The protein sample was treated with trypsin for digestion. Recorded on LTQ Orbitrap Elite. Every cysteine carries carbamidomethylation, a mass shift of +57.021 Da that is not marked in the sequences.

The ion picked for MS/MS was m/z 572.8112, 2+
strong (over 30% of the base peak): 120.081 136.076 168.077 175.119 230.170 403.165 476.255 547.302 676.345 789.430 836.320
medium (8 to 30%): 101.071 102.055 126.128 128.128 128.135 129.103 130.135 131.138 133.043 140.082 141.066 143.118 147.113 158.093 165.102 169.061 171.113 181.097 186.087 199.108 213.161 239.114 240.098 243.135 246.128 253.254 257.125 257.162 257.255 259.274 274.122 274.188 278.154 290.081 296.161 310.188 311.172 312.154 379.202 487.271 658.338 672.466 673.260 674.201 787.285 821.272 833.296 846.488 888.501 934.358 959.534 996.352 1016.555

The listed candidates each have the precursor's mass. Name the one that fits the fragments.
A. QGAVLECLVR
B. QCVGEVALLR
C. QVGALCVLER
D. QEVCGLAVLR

It's A: QGAVLECLVR.

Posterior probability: 99%
Peak annotations: 101.07: a1, 102.06: imm E, 133.04: imm C(cam), 158.09: a2, 168.08: b2-H2O, 169.06: b2-NH3, 175.12: y1, 186.09: b2, 239.11: b3-H2O, 240.10: b3-NH3, 257.13: b3, 257.16: y2-NH3, 274.19: y2, 403.17: internal-LEC, 547.30: y4, 658.34: y5-H2O, 676.35: y5, 789.43: y6, 888.50: y7, 959.53: y8, 1016.56: y9